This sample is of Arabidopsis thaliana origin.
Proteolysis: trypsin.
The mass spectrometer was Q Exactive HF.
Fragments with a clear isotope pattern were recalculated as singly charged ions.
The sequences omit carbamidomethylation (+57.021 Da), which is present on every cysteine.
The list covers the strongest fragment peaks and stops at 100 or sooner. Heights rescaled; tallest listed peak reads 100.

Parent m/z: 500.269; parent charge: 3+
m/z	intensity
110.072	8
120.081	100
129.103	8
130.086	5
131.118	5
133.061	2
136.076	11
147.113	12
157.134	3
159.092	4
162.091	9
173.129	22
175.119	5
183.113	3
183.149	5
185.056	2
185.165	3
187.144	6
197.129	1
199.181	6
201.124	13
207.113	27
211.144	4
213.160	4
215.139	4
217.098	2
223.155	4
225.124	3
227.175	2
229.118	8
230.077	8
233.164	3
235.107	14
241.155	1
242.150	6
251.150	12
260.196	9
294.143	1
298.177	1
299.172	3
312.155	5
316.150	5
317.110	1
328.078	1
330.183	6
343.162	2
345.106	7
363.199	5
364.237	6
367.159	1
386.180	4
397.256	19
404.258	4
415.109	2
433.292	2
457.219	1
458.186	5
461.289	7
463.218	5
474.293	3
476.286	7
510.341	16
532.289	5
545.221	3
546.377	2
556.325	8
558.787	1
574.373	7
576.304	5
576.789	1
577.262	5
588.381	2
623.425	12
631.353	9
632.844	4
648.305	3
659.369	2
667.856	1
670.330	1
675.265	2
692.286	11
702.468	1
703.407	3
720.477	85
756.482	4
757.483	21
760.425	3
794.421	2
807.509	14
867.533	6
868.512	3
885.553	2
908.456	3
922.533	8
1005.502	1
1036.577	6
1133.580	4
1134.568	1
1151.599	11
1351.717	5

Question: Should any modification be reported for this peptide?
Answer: The answer is no.

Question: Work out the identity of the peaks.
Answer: y1 +K (147.11) | y2 +L (260.20) | y3 +H (397.26) | y4 +L (510.34) | y5 +L (623.43) | y6 +P (720.48) | y7 +S (807.51) | y7 2+ (404.26) | y8 +D (922.53) | y9 +N (1036.58) | y10 +D (1151.60) | y10 2+ (576.30) | y11 2+ +L (632.84) | y12 +S (1351.72) | b2 +FS (235.11) | b4 +LD (463.22) | b5 +N (577.26) | b6 +D (692.29) | y1-H2O (129.10) | y1-NH3 (130.09) | y10-H2O (1133.58) | y10-NH3 (1134.57) | y12-NH3 2+ (667.86) | b2-H2O (217.10) | b3-H2O (330.18) | b6-NH3 (675.27) | a2 (207.11) | SL-CO internal (173.13) | SL-H2O internal (183.11) | PL-CO internal (183.15) | LL-CO internal (199.18) | SL internal (201.12) | PL internal (211.14) | LH-CO internal (223.16) | LL internal (227.18) | LD internal (229.12) | DN internal (230.08) | LH internal (251.15) | SPL internal (298.18) | SLD internal (316.15) | NDS internal (317.11) | LDN internal (343.16) | DND internal (345.11) | LLH internal (364.24) | LDND internal (458.19) | PLLH internal (461.29) | PLLHL internal (574.37) | imm(H) (110.07) | imm(F) (120.08)

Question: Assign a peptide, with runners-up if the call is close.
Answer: FSLDNDSPLLHLK 99%

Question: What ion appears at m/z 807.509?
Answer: Identity of m/z 807.509: y7 - the last 7 residues (SPLLHLK), charge 1+.

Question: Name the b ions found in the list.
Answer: b2, b4, b5 and b6.

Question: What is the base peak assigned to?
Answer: Peak m/z 120.081 -> imm(F): the immonium ion of phenylalanine.

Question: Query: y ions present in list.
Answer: y1, y2, y3, y4, y5, y6, y7, y8, y9, y10, y11 and y12.